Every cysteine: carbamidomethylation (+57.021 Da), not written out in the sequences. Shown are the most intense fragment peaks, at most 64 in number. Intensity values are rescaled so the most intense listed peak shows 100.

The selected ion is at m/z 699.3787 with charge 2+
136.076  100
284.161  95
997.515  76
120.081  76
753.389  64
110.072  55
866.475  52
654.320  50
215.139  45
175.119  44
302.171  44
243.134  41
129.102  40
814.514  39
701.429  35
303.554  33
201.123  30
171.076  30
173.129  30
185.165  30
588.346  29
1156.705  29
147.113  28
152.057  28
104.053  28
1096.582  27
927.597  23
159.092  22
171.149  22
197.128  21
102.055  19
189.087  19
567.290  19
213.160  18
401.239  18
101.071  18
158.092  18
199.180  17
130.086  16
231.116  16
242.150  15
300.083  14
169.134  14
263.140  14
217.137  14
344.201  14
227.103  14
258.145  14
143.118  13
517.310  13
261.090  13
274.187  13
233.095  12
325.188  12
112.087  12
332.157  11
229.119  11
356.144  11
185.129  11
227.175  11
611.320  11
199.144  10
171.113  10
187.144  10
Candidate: STLVMLVSAFSSR - almost certain
Modified residues: none
Chemical formula: C61H104N16O19S
Theoretical neutral mass: 1396.7384 Da
Error: +3.2 ppm
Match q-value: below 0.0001
Measured neutral mass: 1396.743 Da
Annotated peaks:
104.053,imm. M
112.087,imm. R-NH3
120.081,imm. F
158.092,y1-NH3
171.076,b2-H2O
175.119,y1
189.087,b2
258.145,internal VSA
284.161,b3-H2O
302.171,b3
332.157,y3-NH3
344.201,internal LVM
401.239,b4
567.290,y5
654.320,y6
753.389,y7
866.475,y8
997.515,y9
1096.582,y10

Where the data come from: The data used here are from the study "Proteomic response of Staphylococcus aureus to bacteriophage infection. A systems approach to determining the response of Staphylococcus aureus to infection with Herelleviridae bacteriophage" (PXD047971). Sample: Staphylococcus aureus. The enzyme used for digestion was trypsin. Which instrument? Q Exactive HF.